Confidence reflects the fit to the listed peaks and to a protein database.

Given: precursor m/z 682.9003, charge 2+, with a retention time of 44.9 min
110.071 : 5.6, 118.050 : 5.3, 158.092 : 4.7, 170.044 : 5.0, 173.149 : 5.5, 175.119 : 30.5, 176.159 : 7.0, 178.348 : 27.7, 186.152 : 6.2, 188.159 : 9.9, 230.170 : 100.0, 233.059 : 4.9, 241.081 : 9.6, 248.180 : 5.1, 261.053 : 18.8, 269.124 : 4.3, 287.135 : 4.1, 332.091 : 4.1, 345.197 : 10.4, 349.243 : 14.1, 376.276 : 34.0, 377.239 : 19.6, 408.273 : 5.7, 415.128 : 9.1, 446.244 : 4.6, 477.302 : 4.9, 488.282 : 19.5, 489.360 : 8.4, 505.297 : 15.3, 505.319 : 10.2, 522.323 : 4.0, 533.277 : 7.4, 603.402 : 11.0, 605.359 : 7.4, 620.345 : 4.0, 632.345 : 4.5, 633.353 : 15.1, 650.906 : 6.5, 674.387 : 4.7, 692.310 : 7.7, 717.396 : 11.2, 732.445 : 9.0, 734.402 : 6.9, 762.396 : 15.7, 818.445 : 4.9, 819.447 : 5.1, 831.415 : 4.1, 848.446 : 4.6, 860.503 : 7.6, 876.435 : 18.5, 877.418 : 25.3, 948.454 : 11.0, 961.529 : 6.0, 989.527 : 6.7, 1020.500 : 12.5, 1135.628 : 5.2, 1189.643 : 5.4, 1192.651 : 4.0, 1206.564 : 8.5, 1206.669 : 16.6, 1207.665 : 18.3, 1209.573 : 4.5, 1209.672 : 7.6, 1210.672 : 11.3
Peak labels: 376.276 -> y1+, 489.360 -> y2+, 603.402 -> y3+, 732.445 -> y4+, 860.503 -> y5+, 377.239 -> b1+, 505.297 -> b2+, 633.353 -> b3+, 762.396 -> b4+, 876.435 -> b5+, 989.527 -> b6+, 349.243 -> a1+, 477.302 -> a2+, 605.359 -> a3+, 734.402 -> a4+, 848.446 -> a5+, 961.529 -> a6+, 674.387 -> prec-NH3++, 230.170 -> cleaved tag
Sequences that fit:
* [TMT6plex]-FQQENLK[TMT6plex] - 99%
Formula: C56[13C]8H103N13[15N]2O17; Calculated monoisotopic mass: 1363.7865 Da; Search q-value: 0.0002; Neutral mass: 1363.786 Da; Residues the ladder does not order: none
Probably mixed in: [TMT6plex]-DTSVEDALER [z=2] - 175.119 -> y1+, 446.244 -> b2+, 488.282 -> y4+, 533.277 -> b3+, 632.345 -> b4+, 831.415 -> y7+

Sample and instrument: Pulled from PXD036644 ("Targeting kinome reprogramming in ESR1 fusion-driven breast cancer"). The study covers Homo sapiens and Mus musculus. Sample conditions: material: patient-derived xenograft tumor; clinical group: ER-positive breast cancer; fraction: 04. Proteins were digested with trypsin. Acquisition: HCD on LTQ Orbitrap.